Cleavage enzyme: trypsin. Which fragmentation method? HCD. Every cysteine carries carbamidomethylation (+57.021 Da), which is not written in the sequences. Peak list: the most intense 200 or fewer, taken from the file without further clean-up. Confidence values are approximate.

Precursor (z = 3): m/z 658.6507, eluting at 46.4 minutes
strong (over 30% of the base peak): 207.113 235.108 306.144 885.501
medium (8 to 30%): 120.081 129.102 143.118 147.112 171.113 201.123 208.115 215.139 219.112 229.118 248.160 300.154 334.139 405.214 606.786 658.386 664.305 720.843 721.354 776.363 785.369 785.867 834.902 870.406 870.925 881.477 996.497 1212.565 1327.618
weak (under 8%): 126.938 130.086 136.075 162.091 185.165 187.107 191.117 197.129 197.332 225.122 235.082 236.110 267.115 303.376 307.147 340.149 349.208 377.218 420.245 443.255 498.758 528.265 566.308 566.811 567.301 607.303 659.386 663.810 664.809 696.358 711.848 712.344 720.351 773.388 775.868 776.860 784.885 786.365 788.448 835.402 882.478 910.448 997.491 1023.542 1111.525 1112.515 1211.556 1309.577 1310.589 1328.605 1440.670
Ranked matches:
  SFAVEIDTDN(deam)GKEFATTK | 0.99
Modifications: deamidation on N10
Molecular formula: C86H132N20O33
Share of listed intensity explained: 72%
Backbone bonds with an ion: 14 of 17
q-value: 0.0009
Precursor neutral mass: 1972.930 Da
Residues whose order the peaks leave open: S1-F2, G11-K12, E13-F14
Fragment assignments: 120.081 is F immonium, 129.102 is y1-H2O, 130.086 is y1-NH3, 143.118 is int(AV-CO), 147.112 is y1, 171.113 is int(AV), 191.117 is int(FA-CO), 201.123 is int(VE-CO), 207.113 is a2, 208.115 is a2 M+1, 219.112 is int(FA), 229.118 is int(VE), 235.108 is b2, 236.110 is b2 M+1, 248.160 is y2, 300.154 is int(AVE), 306.144 is b3, 307.147 is b3 M+1, 349.208 is y3, 377.218 is a4, 405.214 is b4, 420.245 is y4, 498.758 is y9²⁺, 606.786 is y11²⁺, 664.305 is y12²⁺, 664.809 is y12²⁺ M+1, 696.358 is y6, 711.848 is y13-H2O²⁺, 712.344 is y13-NH3²⁺, 720.843 is y13²⁺, 776.363 is y14-H2O²⁺, 776.860 is y14-H2O²⁺ M+1, 785.369 is y14²⁺, 785.867 is y14²⁺ M+1, 786.365 is y14²⁺ M+2, 834.902 is y15²⁺, 835.402 is y15²⁺ M+1, 870.406 is y16²⁺, 881.477 is y8, 882.478 is y8 M+1, 996.497 is y9, 1111.525 is y10, 1212.565 is y11, 1309.577 is y12-H2O, 1310.589 is y12-H2O M+1, 1327.618 is y12, 1440.670 is y13